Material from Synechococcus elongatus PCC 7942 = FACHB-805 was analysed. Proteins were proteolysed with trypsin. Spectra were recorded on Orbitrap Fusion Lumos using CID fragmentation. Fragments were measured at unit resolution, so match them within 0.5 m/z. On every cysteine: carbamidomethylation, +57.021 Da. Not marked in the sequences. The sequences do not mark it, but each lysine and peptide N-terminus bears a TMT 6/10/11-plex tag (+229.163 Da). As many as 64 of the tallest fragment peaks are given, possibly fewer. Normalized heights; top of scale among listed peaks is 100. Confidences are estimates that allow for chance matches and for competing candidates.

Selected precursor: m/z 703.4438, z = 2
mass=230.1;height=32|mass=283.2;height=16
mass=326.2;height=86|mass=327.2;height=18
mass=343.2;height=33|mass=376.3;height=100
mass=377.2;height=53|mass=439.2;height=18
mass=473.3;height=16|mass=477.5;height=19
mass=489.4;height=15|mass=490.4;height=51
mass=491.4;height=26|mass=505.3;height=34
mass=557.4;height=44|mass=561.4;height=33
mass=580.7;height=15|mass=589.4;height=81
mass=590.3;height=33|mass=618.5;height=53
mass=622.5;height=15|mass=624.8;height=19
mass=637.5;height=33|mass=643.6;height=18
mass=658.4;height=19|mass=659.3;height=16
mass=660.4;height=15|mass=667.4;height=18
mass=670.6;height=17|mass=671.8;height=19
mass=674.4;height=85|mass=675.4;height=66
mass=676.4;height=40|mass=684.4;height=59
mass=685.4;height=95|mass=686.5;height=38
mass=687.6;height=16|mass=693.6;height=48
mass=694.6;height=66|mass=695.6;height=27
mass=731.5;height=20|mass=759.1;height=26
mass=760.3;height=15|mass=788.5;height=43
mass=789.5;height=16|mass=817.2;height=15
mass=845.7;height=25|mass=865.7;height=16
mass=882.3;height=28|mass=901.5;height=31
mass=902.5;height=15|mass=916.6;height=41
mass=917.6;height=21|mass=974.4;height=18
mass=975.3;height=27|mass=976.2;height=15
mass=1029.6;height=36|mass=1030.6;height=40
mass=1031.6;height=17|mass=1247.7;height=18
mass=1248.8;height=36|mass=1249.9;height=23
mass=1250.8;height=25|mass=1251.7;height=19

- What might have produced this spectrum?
  FLANILEK
Probability correct: 0.99

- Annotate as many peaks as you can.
  y1+ = 376.3, b2-NH3+ = 473.3, b2+ = 490.4, y2+ = 505.3, b3+ = 561.4, y3+ = 618.5, b4-NH3+ = 658.4, precursor-H2O++ = 694.6, y4+ = 731.5, b5+ = 788.5, b5+ isotope = 789.5, y5+ = 845.7, b6+ = 901.5, b6+ isotope = 902.5, y6+ = 916.6, y6+ isotope = 917.6, y7+ = 1029.6, b7+ = 1030.6, b7+ isotope = 1031.6

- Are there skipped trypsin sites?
  Count: 0.

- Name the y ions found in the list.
  y1, y2, y3, y4, y5, y6 and y7.

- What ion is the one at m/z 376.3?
  The signal at m/z 376.3 corresponds to y1+, namely the last residue (K), charge 1+.

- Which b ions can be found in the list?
  b2, b3, b5, b6 and b7.